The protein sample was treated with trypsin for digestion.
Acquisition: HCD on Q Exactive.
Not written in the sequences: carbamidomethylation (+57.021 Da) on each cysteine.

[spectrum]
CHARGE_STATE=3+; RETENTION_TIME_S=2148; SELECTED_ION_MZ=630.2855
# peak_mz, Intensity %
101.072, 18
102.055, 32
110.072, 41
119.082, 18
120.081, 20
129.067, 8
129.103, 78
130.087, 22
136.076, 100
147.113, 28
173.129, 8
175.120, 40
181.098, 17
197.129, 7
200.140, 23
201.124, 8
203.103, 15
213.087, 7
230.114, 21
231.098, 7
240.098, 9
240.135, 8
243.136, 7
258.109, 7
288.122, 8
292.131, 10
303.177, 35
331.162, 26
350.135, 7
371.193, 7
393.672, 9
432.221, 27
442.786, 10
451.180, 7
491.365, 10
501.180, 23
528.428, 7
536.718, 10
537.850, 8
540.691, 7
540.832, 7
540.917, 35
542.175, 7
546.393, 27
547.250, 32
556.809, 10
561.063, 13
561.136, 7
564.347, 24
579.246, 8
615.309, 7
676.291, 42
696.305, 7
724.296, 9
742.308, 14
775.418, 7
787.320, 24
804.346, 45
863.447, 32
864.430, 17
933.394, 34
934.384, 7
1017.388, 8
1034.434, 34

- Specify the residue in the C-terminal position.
  It is arginine (R).

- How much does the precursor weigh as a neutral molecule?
  Subtract 1.00728 from the m/z and multiply the result by 3: 1887.835 Da.

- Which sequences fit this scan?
  YQTGEYLTEQEDEQR 90%

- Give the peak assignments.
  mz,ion
101.07,Imm-Q
102.06,Imm-E
136.08,Imm-Y
175.12,y1
288.12,internal-TGE
292.13,b2
303.18,y2
350.14,internal-GEY
393.67,y6-H2O++
432.22,y3
451.18,internal-TGEY
547.25,y4
579.25,b5
676.29,y5
724.30,b6-H2O
742.31,b6
787.32,y6-NH3
804.35,y6
933.39,y7
1034.43,y8

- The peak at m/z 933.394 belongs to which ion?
  m/z 933.394 is due to y7, that is, the last 7 residues (EQEDEQR), charge 1+.